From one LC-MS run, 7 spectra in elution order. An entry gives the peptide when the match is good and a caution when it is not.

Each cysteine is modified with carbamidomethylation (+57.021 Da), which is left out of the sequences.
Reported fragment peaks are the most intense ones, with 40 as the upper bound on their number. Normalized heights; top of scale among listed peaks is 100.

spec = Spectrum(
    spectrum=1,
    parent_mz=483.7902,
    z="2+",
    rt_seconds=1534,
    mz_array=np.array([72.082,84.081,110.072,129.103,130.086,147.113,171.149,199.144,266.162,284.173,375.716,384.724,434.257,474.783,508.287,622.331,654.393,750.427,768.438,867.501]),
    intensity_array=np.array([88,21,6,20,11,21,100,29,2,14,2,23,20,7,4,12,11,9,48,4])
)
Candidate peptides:
  VVNKELHK | 99%
Calculated monoisotopic mass: 965.5658 Da
Error: +0.0 ppm
Cleavages seen: 5 of 7
Observed mass: 965.566 Da
Assigned peaks: 147.113 y1 +K, 284.173 y2 +H, 654.393 y5 +KEL, 768.438 y6 +N, 384.724 y6++, 867.501 y7 +V, 434.257 y7++, 199.144 b2 +VV, 129.103 y1-H2O, 130.086 y1-NH3, 266.162 y2-H2O, 508.287 y4-H2O, 750.427 y6-H2O, 375.716 y6-H2O++, 171.149 a2, 474.783 p-H2O++, 72.082 Imm-V, 84.081 Imm-K-NH3, 110.072 Imm-H

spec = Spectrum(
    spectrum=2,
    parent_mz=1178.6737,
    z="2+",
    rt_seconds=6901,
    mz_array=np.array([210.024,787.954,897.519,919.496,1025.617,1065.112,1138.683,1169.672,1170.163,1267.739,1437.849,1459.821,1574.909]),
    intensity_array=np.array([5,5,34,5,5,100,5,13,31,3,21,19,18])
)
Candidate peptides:
  NIPVGSTIHGIELKPGKGAQIAR | 90%
Calculated monoisotopic mass: 2355.3387 Da
Error: -2.5 ppm
Cleavages seen: 6 of 22
Observed mass: 2355.333 Da
Assigned peaks: 897.519 y9, 1025.617 y10 +K, 1267.739 y12 +EL, 1437.849 y14 +GI, 1574.909 y15 +H, 787.954 y15++, 1065.112 y21++, 919.496 b9, 1459.821 b14, 1169.672 p-H2O++, 1170.163 p-NH3++

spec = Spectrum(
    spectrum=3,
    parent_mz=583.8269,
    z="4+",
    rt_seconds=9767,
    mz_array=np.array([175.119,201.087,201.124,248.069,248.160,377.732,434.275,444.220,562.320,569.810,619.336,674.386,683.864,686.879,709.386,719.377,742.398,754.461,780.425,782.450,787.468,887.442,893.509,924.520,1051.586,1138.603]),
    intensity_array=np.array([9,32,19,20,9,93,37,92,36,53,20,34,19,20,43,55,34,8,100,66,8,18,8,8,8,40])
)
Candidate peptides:
  RPKEASILAEVSGTIAFGKETK | 99%
Calculated monoisotopic mass: 2331.2798 Da
Error: -0.6 ppm
Cleavages seen: 11 of 21
Observed mass: 2331.278 Da
Assigned peaks: 248.160 y2 +TK, 562.320 y5 +GKE, 709.386 y6 +F, 780.425 y7 +A, 893.509 y8 +I, 1051.586 y10 +GT, 1138.603 y11 +S, 569.810 y11++, 619.336 y12++ +V, 683.864 y13++ +E, 719.377 y14++ +A, 782.450 b7, 754.461 a7, 201.087 int(EA), 201.124 int(SI)

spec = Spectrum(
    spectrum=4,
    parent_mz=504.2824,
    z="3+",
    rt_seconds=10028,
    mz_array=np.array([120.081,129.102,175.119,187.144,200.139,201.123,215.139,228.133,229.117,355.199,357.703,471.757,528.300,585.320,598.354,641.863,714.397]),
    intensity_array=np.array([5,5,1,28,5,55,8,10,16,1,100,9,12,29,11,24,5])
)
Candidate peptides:
  DIINILDPQASRR | 75%
  DIINLLDPQASRR | 25%
Observed mass: 1509.825 Da
Assigned peaks for the first candidate: 175.119 y1 +R, 714.397 y6, 357.703 y6++, 471.757 y8++ +LD, 528.300 y9++ +I, 585.320 y10++ +N, 641.863 y11++ +I, 229.117 b2 +DI, 201.123 a2, 200.139 int(IN-CO), 228.133 int(IN)

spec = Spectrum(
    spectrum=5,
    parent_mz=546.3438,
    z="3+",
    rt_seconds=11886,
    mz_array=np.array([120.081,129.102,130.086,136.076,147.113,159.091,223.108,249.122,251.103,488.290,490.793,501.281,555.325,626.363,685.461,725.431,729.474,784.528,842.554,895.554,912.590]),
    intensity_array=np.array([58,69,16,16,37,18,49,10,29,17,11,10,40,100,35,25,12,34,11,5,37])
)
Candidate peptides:
  KGAALNAVQVAQLLIK | 90%
Calculated monoisotopic mass: 1636.0036 Da
Error: +3.7 ppm
Cleavages seen: 6 of 15
Observed mass: 1636.010 Da
Assigned peaks: 147.113 y1 +K, 685.461 y6, 784.528 y7 +V, 912.590 y8 +Q, 555.325 b6, 626.363 b7 +A, 725.431 b8 +V, 129.102 y1-H2O, 130.086 y1-NH3, 895.554 y8-NH3, 120.081 b3-H2O++

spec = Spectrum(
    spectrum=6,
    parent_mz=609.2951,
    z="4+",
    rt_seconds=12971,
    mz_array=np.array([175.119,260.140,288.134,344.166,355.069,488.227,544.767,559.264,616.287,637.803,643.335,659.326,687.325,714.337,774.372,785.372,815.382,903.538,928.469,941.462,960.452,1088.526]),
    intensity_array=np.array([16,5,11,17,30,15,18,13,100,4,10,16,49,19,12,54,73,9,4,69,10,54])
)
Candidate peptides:
  RMEAAGAQLMTWFGVACELHR | 99%
Calculated monoisotopic mass: 2433.1504 Da
Error: +0.4 ppm
Cleavages seen: 12 of 20
Observed mass: 2433.151 Da
Assigned peaks: 175.119 y1 +R, 714.337 y5, 785.372 y6 +A, 941.462 y8 +GV, 1088.526 y9 +F, 544.767 y9++, 637.803 y10++ +W, 488.227 b4, 559.264 b5 +A, 616.287 b6 +G, 687.325 b7 +A, 344.166 b7++, 815.382 b8 +Q, 928.469 b9 +L, 659.326 a7, 260.140 int(TW-CO), 288.134 int(TW)

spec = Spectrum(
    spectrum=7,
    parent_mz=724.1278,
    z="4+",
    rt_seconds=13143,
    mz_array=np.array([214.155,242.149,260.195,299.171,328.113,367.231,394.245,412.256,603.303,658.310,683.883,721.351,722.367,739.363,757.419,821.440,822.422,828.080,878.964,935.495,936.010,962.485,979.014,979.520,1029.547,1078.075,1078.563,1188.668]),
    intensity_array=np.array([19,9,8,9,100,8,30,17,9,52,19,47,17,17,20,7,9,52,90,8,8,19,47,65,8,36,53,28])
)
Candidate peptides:
  QLGLPDDPTSIDQFITSHSPLKNEIK | 90%
Calculated monoisotopic mass: 2892.4869 Da
Error: -1.7 ppm
Cleavages seen: 12 of 25
Observed mass: 2892.482 Da
Assigned peaks: 260.195 y2 +IK, 683.883 y12++, 757.419 y13++ +F, 821.440 y14++ +Q, 878.964 y15++ +D, 935.495 y16++ +I, 979.014 y17++ +S, 1029.547 y18++ +T, 1078.075 y19++ +P, 828.080 y22+++ +PDD, 242.149 b2 +QL, 299.171 b3 +G, 412.256 b4 +L, 739.363 b7 +PDD, 394.245 b4-H2O, 721.351 b7-H2O, 214.155 a2, 328.113 int(PDD), 979.520 y17++ M+1

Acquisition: The sample was sourced from Pseudomonas putida KT2440. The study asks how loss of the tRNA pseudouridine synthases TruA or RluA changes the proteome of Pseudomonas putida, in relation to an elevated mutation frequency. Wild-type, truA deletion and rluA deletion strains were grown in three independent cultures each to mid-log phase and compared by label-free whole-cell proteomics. Conditions of this sample: strain: PaW85 (KT2440 isogenic); material: whole cells; genotype: wild type; medium: M9 glucose + casamino acids; time: mid-log phase. Cleavage enzyme: trypsin. Acquired on LTQ Orbitrap XL.